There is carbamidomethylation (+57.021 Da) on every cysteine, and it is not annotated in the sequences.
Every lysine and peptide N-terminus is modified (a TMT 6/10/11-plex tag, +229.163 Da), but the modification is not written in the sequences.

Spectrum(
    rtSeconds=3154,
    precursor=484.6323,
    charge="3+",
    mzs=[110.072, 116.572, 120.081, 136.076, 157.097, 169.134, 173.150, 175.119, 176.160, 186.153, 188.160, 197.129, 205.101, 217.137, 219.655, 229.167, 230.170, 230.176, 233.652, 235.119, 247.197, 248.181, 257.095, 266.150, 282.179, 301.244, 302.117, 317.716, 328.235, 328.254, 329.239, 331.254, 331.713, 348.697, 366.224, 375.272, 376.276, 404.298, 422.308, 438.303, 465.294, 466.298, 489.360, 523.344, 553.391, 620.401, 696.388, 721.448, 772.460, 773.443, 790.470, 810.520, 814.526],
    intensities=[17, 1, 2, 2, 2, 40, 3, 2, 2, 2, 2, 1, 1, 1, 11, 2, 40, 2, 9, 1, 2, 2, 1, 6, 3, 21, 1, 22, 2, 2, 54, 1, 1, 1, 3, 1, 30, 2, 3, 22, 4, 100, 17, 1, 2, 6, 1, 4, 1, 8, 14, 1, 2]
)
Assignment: VHPVS[-18.0106]TMIK [0.90]
Modifications: dehydration on S5 | Elemental formula: C61[13C]8H116N14[15N]2O15S | Monoisotopic mass: 1450.8736 Da | Mass error: +1.0 ppm | Backbone bonds with an ion: 8 of 8 | Protein match: L-lactate dehydrogenase A chain (LDHA, P00338) | Precursor neutral mass: 1450.875 Da
Peak annotations: 466.298 (b2+) | 329.239 (b1+) | 169.134 (int. PV-CO) | 230.170 (whole tag) | 376.276 (y1+) | 438.303 (a2+) | 301.244 (a1+) | 110.072 (Imm-H) | 489.360 (y2+) | 790.470 (y5+) | 233.652 (b2++) | 773.443 (y5-NH3+) | 620.401 (y3+) | 266.150 (int. PVS[-18.0106]) | 721.448 (y4+) | 366.224 (b5++) | 282.179 (b3++) | 197.129 (int. PV) | 772.460 (y5-H2O+) | 235.119 (int. HP) | 302.117 (int. S[-18.0106]TM) | 331.713 (b4++)

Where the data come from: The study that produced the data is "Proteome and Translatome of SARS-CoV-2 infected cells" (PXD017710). The analysed material came from Homo sapiens. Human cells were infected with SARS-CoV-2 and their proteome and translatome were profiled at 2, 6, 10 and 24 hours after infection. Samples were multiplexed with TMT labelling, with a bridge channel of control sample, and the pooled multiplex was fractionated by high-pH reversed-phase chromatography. Conditions of this sample: run type: fraction series; material: cells; fraction: 8. The proteins were cleaved with trypsin. Instrument = Q Exactive HF; fragmentation = HCD.